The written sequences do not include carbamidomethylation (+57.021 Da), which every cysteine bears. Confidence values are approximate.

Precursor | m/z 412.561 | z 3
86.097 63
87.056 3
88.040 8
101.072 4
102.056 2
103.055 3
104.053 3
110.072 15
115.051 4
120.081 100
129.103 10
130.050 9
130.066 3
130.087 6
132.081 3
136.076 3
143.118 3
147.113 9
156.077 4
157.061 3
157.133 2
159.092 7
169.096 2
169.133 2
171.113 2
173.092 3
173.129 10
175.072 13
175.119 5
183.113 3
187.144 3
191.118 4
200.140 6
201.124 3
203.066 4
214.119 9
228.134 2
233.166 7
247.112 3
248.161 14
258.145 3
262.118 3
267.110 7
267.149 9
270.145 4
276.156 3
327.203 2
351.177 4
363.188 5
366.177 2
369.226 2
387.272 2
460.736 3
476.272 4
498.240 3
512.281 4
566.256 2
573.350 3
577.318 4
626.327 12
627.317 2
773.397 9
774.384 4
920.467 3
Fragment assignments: 147.113: y1 +K | 248.161: y2 +T | 363.188: y3 +D | 476.272: y4 +L | 577.318: y5 +T | 214.119: b2 +VN | 327.203: b3 +I | 512.281: b5 +GQ | 129.103: y1-H2O | 130.087: y1-NH3 | 173.092: y3-H2O++ | 143.118: IG-CO internal | 171.113: IG internal | 200.140: NI-CO internal | 228.134: NI internal | 86.097: Imm-L/I | 87.056: Imm-N | 88.040: Imm-D | 101.072: Imm-Q | 120.081: Imm-F
Best hit: VNIGQFTLDTK, 99%
Theoretical neutral mass: 1234.6558 Da | Share of listed intensity explained: 57% | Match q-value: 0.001

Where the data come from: Proteins were digested with trypsin. Ions fragmented via HCD.